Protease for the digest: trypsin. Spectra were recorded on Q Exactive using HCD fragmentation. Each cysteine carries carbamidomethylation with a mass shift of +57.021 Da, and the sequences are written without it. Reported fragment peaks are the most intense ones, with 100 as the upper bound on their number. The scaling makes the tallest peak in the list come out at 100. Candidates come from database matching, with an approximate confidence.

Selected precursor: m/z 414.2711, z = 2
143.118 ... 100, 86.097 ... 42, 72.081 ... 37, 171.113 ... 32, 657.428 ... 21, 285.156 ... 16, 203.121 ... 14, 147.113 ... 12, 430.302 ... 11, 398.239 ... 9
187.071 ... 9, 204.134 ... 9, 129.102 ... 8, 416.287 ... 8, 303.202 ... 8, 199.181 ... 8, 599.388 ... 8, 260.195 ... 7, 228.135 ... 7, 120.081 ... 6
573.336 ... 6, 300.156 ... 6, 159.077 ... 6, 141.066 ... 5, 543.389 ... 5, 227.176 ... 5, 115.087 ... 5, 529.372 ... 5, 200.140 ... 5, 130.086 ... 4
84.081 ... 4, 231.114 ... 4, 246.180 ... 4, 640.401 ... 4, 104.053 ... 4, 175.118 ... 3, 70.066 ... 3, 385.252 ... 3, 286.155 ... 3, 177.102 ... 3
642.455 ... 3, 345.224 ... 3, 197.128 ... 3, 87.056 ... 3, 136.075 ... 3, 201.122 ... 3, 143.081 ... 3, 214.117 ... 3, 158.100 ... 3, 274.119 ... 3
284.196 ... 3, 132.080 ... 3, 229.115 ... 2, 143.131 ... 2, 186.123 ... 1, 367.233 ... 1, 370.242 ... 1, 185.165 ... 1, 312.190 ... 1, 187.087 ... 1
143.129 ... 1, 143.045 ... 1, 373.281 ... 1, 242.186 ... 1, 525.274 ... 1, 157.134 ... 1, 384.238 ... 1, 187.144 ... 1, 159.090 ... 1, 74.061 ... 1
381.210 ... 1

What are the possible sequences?
AVNLGLIK 99%

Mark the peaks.
| m/z | ion |
|---|---|
| 143.12 | a2 |
| 86.10 | immonium L/I |
| 72.08 | immonium V |
| 171.11 | b2 |
| 657.43 | y6 |
| 285.16 | b3 |
| 147.11 | y1 |
| 430.30 | y4 |
| 398.24 | b4 |
| 129.10 | y1-H2O |
| 199.18 | int. LI-CO |
| 260.20 | y2 |
| 228.14 | int. NL |
| 543.39 | y5 |
| 227.18 | int. LI |
| 200.14 | int. NL-CO |
| 130.09 | y1-NH3 |
| 84.08 | immonium K-NH3 |
| 640.40 | y6-NH3 |
| 87.06 | immonium N |
| 214.12 | int. VN |
| 284.20 | int. LGL |
| 186.12 | int. VN-CO |
| 370.24 | y7-NH3^2 |
| 373.28 | y3 |
| 242.19 | y2-H2O |
| 381.21 | b4-NH3 |

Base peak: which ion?
Ion: a2. m/z: 143.118. Corresponds to the first 2 residues (AV), charge 1+, minus CO.